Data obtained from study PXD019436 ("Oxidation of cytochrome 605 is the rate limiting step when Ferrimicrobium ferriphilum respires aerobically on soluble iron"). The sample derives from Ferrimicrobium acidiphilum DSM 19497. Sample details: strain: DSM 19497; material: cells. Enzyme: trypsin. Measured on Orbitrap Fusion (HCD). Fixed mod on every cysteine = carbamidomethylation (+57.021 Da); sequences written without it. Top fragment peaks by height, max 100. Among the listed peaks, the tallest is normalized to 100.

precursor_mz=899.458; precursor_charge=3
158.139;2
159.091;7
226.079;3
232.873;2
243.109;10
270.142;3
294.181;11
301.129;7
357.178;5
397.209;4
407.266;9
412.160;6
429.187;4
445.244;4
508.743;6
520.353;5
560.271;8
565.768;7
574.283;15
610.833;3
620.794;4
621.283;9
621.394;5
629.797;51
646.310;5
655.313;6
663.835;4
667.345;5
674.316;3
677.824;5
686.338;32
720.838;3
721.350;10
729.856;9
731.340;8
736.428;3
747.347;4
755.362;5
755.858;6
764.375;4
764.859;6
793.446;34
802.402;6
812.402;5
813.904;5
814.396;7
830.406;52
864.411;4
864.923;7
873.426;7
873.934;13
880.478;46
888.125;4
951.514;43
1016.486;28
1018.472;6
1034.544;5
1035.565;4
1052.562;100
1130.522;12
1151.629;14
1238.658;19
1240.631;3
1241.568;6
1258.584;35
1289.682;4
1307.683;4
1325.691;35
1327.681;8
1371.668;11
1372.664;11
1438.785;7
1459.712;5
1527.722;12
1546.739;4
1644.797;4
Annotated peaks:
| m/z | ion |
|---|---|
| 159.091 | immonium W |
| 243.109 | b2-H2O |
| 294.181 | y2 |
| 301.129 | WN internal |
| 357.178 | ALDG internal |
| 397.209 | PALD internal |
| 407.266 | y3 |
| 429.187 | WNQ internal |
| 445.244 | b4 |
| 520.353 | y4 |
| 560.271 | b5 |
| 610.833 | y12-H2O++ |
| 621.394 | y5 |
| 674.316 | b7 |
| 731.340 | b8 |
| 736.428 | y6 |
| 793.446 | y7 |
| 812.402 | b9-H2O |
| 830.406 | b9 |
| 880.478 | y8 |
| 951.514 | y9 |
| 1016.486 | b10 |
| 1034.544 | y10-H2O |
| 1052.562 | y10 |
| 1130.522 | b11 |
| 1151.629 | y11 |
| 1238.658 | y12 |
| 1241.568 | b12-NH3 |
| 1258.584 | b12 |
| 1307.683 | y13-H2O |
| 1325.691 | y13 |
| 1371.668 | b13 |
| 1372.664 | b13 isotope |
| 1438.785 | y14 |
| 1527.722 | b15-H2O |
| 1644.797 | b16 |
Leading candidate: YPALDGGGVWNQLSSVTASGDTIIFK
Confidence: low, 50%
Not ruled out: PYALDGGGVWNQLSSVTASGDTIIFK, low, 45%
Measured neutral mass: 2695.352 Da